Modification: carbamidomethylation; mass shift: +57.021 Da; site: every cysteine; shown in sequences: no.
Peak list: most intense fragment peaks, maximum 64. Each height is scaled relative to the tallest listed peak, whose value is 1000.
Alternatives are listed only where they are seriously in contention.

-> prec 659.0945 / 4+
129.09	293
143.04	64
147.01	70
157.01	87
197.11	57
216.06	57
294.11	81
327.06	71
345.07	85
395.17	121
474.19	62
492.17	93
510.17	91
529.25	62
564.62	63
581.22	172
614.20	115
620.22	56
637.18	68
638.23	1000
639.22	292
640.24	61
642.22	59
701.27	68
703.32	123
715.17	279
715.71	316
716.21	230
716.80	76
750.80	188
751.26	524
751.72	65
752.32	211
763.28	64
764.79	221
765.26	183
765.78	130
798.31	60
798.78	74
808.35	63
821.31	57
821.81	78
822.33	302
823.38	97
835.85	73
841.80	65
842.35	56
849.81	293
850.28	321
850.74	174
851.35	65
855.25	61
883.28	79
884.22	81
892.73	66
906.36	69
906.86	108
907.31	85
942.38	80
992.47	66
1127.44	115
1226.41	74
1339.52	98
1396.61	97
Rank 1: SSKPVFGICMGHQVLGLALGADTFK 99%
Modifications: only the fixed ones
Mass error: -0.6 ppm
Intensity explained: 53%
Cleavages seen: 12 of 24
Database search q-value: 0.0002
Protein: Carbamoyl phosphate synthase small chain (carA, Q112P0)
Location: 263-287
Protein's organism: Trichodesmium erythraeum
Measured neutral mass: 2632.349 Da
Residues whose order the peaks leave open: S1-G7, I8-Q13, F24-K25
Peak annotations: y1-H2O at 129.09; b2-H2O at 157.01; y2 at 294.11; y3 at 395.17; y4-H2O at 492.17; y4 at 510.17; y5 at 581.22; y6-H2O at 620.22; y6 at 638.23; y6 iso1 at 639.22; b12-H2O++ at 642.22; b7 at 703.32; b13++ at 715.71; y7 at 751.26; b14++ at 764.79; b8-H2O at 798.31; b15++ at 821.81; y8 at 822.33; y8 iso1 at 823.38; b16++ at 850.28; b17++ at 906.86; b18++ at 942.38; y10 at 992.47

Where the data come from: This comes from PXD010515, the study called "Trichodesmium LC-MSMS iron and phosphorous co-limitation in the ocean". The sample derives from Trichodesmium erythraeum IMS101. Recorded for this sample: strain: IMS101. Digestion enzyme: trypsin. Instrument of acquisition: Orbitrap Fusion. Fragments were measured at unit resolution, so match them within 0.5 m/z.